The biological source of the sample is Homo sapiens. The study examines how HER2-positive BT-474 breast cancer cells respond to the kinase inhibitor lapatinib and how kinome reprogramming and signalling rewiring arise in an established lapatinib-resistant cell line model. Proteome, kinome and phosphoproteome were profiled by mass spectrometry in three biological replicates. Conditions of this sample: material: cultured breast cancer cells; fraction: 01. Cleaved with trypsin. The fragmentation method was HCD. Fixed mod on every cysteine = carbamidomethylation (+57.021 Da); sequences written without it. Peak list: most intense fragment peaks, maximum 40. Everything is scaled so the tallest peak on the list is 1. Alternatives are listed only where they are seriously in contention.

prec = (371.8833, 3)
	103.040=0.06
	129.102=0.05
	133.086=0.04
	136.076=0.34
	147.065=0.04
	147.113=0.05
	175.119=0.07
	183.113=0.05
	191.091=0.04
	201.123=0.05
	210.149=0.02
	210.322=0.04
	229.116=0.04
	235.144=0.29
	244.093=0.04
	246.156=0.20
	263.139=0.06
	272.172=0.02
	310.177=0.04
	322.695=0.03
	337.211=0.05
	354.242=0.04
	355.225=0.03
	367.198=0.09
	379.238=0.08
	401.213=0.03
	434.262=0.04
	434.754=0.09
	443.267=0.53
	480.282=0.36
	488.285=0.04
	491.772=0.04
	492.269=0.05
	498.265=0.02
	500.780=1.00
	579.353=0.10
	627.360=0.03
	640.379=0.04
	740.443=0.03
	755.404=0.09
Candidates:
1) LDQLRLEAR - 99%
Modifications: none
Mass error: -1.9 ppm
Protein's organism: Homo sapiens
Neutral mass: 1112.628 Da
Peak annotations:
175.119: y1
201.123: a2
229.116: b2
244.093: int(DQ)
246.156: y2
322.695: y5²⁺
379.238: y6²⁺
434.262: y7-H2O²⁺
443.267: y7²⁺
488.285: y4
491.772: y8-H2O²⁺
492.269: y8-NH3²⁺
500.780: y8²⁺
627.360: y5-NH3
740.443: y6-NH3